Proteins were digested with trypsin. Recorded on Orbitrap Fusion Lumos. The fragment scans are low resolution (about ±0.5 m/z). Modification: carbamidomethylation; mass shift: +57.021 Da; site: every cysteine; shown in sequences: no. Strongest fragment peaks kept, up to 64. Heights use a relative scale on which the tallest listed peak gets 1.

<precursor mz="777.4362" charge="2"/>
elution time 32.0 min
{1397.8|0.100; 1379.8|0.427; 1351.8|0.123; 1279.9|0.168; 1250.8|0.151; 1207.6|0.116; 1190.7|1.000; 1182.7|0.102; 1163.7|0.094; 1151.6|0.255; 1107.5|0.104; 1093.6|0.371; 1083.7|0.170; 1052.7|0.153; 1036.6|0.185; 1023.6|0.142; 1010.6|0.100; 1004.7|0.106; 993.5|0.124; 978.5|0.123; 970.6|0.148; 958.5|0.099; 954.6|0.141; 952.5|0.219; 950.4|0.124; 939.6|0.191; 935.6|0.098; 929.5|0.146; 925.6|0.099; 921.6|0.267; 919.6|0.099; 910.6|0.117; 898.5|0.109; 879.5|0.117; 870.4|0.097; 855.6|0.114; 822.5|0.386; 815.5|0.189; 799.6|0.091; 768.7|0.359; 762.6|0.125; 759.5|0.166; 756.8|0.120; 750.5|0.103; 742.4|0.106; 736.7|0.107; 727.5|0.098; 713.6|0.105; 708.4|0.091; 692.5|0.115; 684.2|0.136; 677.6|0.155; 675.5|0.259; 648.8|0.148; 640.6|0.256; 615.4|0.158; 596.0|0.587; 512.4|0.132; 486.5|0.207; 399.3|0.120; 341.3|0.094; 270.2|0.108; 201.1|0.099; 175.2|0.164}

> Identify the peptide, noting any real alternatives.
1) GLSPVERAELVVER (99%)

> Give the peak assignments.
175.2: y1; 486.5: y8 2+; 615.4: y5; 692.5: y12 2+; 768.7: p-H2O 2+; 815.5: y7; 921.6: b9-H2O; 939.6: b9; 954.6: y8-NH3; 1052.7: b10; 1083.7: y9-NH3; 1151.6: b11; 1182.7: y10-NH3; 1250.8: b12; 1351.8: a13; 1379.8: b13